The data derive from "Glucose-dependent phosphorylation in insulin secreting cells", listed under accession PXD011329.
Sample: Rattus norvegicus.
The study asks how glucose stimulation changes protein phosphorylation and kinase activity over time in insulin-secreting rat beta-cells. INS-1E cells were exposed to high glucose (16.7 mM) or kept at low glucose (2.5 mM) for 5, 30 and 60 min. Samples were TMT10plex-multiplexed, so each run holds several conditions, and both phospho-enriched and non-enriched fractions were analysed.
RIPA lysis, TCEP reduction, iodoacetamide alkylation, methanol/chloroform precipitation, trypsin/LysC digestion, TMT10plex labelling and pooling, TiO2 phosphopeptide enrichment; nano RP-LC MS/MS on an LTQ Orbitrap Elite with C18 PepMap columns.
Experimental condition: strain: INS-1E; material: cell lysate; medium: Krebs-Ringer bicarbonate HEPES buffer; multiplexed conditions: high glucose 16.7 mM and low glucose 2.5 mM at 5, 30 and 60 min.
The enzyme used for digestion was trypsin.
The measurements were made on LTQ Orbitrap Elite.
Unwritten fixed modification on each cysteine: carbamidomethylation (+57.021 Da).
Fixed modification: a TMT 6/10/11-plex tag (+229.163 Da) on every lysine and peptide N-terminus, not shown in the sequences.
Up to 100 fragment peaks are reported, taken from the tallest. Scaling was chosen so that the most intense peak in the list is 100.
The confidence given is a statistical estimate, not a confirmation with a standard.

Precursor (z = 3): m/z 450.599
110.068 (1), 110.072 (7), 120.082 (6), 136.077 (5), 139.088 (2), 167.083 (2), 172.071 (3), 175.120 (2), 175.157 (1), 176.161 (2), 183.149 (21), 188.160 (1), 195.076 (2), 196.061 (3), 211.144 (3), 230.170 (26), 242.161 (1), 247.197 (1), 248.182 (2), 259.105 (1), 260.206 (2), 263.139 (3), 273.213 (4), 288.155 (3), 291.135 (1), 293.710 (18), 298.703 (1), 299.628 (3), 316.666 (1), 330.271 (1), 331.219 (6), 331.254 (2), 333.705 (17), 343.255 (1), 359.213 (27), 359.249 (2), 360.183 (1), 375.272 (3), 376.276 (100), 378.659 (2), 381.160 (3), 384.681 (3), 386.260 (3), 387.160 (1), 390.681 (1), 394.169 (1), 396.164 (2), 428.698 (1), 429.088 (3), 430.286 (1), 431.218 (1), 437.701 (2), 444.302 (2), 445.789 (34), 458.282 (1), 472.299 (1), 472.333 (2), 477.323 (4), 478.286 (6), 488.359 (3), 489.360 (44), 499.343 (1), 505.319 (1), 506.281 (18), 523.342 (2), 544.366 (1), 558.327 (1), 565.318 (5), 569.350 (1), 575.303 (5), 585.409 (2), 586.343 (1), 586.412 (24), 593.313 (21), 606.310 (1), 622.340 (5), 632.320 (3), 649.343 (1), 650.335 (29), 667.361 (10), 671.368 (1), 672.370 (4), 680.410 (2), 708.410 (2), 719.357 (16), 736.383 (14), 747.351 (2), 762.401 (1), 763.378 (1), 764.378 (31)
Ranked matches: {"EFSGNPIK": "99%"}
Formula: C56[13C]8H102N12[15N]2O17 | Calculated monoisotopic mass: 1348.7756 Da | Explained intensity: 68% | Bond coverage: 7 of 7 | Observed mass: 1348.775 Da | Order not fixed by the main ion series: none
Annotation:
120.08	immonium F
172.07	internal GN
183.15	internal PI-CO
211.14	internal PI
230.17	tag ion
259.11	internal SGN
293.71	y3++
331.22	a1
359.21	b1
359.25	y1-NH3
376.28	y1
472.33	y2-NH3
478.29	a2
489.36	y2
506.28	b2
565.32	a3
575.30	b3-H2O
586.41	y3
593.31	b3
622.34	a4
632.32	b4-H2O
650.34	b4
736.38	a5
747.35	b5-NH3
764.38	b5